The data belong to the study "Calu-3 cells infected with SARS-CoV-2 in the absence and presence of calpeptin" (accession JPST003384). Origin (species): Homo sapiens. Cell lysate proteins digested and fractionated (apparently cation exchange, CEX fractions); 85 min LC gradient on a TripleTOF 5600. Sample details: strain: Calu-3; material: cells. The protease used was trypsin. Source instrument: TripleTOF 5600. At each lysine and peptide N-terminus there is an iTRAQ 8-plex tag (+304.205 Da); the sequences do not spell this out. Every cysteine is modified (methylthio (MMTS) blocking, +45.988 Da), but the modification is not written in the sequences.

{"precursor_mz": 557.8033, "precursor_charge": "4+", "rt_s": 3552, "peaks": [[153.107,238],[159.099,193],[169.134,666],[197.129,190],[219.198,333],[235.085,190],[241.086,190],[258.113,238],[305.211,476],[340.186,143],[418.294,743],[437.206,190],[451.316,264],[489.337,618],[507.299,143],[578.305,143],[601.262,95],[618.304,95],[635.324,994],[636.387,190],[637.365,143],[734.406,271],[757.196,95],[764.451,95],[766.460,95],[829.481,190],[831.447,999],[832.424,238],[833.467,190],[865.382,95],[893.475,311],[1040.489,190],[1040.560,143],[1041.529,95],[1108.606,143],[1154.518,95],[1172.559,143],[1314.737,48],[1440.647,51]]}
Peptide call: LAM[Oxidation]QEFMILPVGAANFR
ID confidence: very likely
PTMs: oxidation on M3; Chemical formula: C94[13C]7H162N25[15N]O26S2; Intensity explained: 55%; Bond coverage: 7 of 16; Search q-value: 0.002; Taxon: Homo sapiens; Observed mass: 2227.184 Da; Order not shown by the fragments: M3-E5, F6-L9, A13-R17
Marked peaks:
* 831.447 = y8
* 635.324 = y6
* 418.294 = b1
* 169.134 = PV-CO internal
* 489.337 = b2
* 305.211 = tag ion
* 893.475 = b5
* 734.406 = y7
* 197.129 = PV internal
* 578.305 = y5
* 618.304 = y6-NH3